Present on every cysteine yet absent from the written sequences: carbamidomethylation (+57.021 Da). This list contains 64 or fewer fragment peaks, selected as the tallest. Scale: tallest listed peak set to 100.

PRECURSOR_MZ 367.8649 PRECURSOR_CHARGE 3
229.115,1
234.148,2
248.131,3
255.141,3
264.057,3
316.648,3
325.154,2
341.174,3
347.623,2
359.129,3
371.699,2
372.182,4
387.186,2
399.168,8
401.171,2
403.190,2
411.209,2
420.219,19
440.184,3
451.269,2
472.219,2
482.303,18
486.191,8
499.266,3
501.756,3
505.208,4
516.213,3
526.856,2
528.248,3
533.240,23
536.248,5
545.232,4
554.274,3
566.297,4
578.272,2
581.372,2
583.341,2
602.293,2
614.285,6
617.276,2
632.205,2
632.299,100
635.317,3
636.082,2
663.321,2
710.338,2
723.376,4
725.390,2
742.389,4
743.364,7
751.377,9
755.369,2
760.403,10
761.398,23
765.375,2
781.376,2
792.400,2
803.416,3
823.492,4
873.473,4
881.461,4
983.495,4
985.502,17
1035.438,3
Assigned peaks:
* 234.148 = y2
* 420.219 = y3
* 632.299 = y5
* 316.648 = y5(2+)
* 760.403 = y6
* 873.473 = y7
* 501.756 = y8(2+)
* 229.115 = b2
* 403.190 = y3-17
* 614.285 = y5-18
* 742.389 = y6-18
* 743.364 = y6-17
* 371.699 = y6-18(2+)
* 372.182 = y6-17(2+)
* 985.502 = y8-17
* 486.191 = int. PDWS
Best match: VEIKPDWSK
Confidence: 0.99
PTMs: none
Formula: C51H80N12O15
Explained intensity: 49%
Bond coverage: 6 of 8
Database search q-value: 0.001
Source protein: STI1 domain-containing protein (PDIGIT_LOCUS7499, A0A9W4UFL4)
Residues: 63-71
Measured neutral mass: 1100.573 Da
Cleavage: one end was not made by the enzyme
Order not fixed by the main ion series: P5-D6, S8-K9

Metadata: Organism of origin: Periconia digitata. Conditions of this sample: strain: Y3 (CNCM I-4278); material: mycelium. Digest: trypsin. MS used: timsTOF Pro.